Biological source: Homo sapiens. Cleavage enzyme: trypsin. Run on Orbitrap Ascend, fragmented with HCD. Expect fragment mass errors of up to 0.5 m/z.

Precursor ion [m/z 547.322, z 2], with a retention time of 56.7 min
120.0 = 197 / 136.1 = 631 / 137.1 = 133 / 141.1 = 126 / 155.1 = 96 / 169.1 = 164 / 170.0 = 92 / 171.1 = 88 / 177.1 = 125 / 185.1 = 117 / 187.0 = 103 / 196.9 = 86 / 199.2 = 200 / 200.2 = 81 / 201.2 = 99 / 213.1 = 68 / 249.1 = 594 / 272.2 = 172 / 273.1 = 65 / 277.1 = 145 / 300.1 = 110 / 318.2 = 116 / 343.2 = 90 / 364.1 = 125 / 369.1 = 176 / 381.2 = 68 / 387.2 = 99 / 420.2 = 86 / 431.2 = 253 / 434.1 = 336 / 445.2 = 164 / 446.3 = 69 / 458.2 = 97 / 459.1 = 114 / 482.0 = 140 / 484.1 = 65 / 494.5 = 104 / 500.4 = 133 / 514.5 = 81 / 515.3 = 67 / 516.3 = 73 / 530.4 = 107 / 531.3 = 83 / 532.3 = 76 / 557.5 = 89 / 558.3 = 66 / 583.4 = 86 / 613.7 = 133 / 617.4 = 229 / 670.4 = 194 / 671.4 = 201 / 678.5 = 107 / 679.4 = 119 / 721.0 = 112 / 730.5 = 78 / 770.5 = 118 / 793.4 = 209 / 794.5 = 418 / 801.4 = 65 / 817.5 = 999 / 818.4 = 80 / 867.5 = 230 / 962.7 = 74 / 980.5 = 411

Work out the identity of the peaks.
155.1 y1
318.2 y2
431.2 y3
530.4 y4
617.4 y5
730.5 y6
817.5 y7
980.5 y8
277.1 b2
364.1 b3
249.1 a2
136.1 Imm-Y
818.4 y7 isotope

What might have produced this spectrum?
LYSLSVLYK[Label:13C(6)15N(2)] - almost certain

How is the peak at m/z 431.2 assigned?
m/z 431.2 is assigned as y3, that is, the last 3 residues (LYK), charge 1+.